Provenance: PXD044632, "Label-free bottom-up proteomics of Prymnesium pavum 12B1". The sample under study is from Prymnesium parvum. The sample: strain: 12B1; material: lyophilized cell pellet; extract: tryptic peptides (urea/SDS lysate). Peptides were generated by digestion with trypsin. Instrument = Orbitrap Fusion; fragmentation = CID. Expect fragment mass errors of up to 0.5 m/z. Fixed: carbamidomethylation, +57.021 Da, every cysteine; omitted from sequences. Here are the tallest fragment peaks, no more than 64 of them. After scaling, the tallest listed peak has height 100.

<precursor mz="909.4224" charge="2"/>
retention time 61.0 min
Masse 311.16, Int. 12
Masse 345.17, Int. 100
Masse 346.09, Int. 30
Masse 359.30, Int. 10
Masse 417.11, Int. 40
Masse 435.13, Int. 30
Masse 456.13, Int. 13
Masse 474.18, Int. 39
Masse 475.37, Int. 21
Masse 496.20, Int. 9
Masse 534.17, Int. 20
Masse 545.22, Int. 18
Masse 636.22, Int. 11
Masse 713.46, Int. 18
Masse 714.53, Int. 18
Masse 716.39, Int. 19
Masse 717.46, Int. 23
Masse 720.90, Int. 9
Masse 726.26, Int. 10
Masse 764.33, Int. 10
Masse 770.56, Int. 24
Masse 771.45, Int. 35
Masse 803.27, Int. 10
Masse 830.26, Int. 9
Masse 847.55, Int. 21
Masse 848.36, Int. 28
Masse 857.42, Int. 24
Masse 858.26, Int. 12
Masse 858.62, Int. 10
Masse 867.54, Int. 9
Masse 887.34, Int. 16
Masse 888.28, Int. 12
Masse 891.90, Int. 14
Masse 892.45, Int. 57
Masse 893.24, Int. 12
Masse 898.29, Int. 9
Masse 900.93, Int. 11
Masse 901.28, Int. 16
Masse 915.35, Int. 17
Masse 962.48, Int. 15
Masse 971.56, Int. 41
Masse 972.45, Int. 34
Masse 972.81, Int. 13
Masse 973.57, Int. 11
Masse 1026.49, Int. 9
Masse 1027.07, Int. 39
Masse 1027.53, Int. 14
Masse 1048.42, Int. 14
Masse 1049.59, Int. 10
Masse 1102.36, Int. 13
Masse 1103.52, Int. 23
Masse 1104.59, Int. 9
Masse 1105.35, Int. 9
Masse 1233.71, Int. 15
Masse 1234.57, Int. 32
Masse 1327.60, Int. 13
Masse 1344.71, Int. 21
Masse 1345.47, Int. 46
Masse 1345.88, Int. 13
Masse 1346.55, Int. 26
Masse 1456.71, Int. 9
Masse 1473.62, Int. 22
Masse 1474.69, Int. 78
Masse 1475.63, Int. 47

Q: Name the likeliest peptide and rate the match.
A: NVAAASAMMGGSGPAAEPTK (confident)

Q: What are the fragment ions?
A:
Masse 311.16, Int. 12 ?
Masse 345.17, Int. 100 y3+
Masse 346.09, Int. 30 ?
Masse 359.30, Int. 10 ?
Masse 417.11, Int. 40 ?
Masse 435.13, Int. 30 ?
Masse 456.13, Int. 13 ?
Masse 474.18, Int. 39 y4+
Masse 475.37, Int. 21 ?
Masse 496.20, Int. 9 b6-H2O+
Masse 534.17, Int. 20 ?
Masse 545.22, Int. 18 y5+
Masse 636.22, Int. 11 ?
Masse 713.46, Int. 18 y7+
Masse 714.53, Int. 18 ?
Masse 716.39, Int. 19 b8+
Masse 717.46, Int. 23 ?
Masse 720.90, Int. 9 ?
Masse 726.26, Int. 10 ?
Masse 764.33, Int. 10 ?
Masse 770.56, Int. 24 y8+
Masse 771.45, Int. 35 ?
Masse 803.27, Int. 10 ?
Masse 830.26, Int. 9 b9-NH3+
Masse 847.55, Int. 21 b9+
Masse 848.36, Int. 28 ?
Masse 857.42, Int. 24 y9+
Masse 858.26, Int. 12 y9+ M+1
Masse 858.62, Int. 10 ?
Masse 867.54, Int. 9 ?
Masse 887.34, Int. 16 b10-NH3+
Masse 888.28, Int. 12 b10-NH3+ M+1
Masse 891.90, Int. 14 ?
Masse 892.45, Int. 57 ?
Masse 893.24, Int. 12 ?
Masse 898.29, Int. 9 ?
Masse 900.93, Int. 11 ?
Masse 901.28, Int. 16 ?
Masse 915.35, Int. 17 ?
Masse 962.48, Int. 15 ?
Masse 971.56, Int. 41 y11+
Masse 972.45, Int. 34 ?
Masse 972.81, Int. 13 ?
Masse 973.57, Int. 11 ?
Masse 1026.49, Int. 9 ?
Masse 1027.07, Int. 39 ?
Masse 1027.53, Int. 14 ?
Masse 1048.42, Int. 14 b12+
Masse 1049.59, Int. 10 b12+ M+1
Masse 1102.36, Int. 13 y12+
Masse 1103.52, Int. 23 ?
Masse 1104.59, Int. 9 ?
Masse 1105.35, Int. 9 ?
Masse 1233.71, Int. 15 y13+
Masse 1234.57, Int. 32 ?
Masse 1327.60, Int. 13 b16-NH3+
Masse 1344.71, Int. 21 b16+
Masse 1345.47, Int. 46 ?
Masse 1345.88, Int. 13 ?
Masse 1346.55, Int. 26 ?
Masse 1456.71, Int. 9 b17-NH3+
Masse 1473.62, Int. 22 b17+
Masse 1474.69, Int. 78 ?
Masse 1475.63, Int. 47 ?